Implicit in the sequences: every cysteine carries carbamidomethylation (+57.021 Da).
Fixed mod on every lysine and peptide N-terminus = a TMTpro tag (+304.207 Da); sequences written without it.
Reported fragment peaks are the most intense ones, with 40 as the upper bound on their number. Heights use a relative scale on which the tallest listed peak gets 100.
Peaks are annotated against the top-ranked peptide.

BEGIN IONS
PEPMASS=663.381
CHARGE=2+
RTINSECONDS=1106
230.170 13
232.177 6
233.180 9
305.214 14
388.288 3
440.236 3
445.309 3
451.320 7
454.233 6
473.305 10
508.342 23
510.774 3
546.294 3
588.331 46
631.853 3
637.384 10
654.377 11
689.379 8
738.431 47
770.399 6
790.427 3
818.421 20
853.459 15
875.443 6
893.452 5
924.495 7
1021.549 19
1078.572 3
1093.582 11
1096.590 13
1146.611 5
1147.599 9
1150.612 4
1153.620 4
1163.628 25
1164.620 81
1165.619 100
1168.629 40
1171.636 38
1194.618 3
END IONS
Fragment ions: 305.214 tag ion, 445.309 a2, 451.320 y1, 454.233 y6-NH3^2, 473.305 b2, 508.342 y2, 588.331 b3, 637.384 y3, 654.377 parent-H2O^2, 689.379 b4, 738.431 y4, 790.427 a5, 818.421 b5, 853.459 y5, 875.443 b6, 924.495 y6
Candidates:
#1 PADTEGK	99%
Modified residues: only the fixed ones
Elemental formula: C45[13C]14H98N10[15N]4O19
Cleavages seen: 6 of 6
Organism: Mus musculus
Neutral mass: 1324.747 Da
Order not shown by the fragments: none

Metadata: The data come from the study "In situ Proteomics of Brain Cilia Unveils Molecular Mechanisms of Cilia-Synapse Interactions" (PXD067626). Origin (species): Mus musculus. Sample conditions: extract: streptavidin-enriched biotinylated proteins; fraction: fraction 3. For digestion, trypsin was used. Acquired with HCD fragmentation.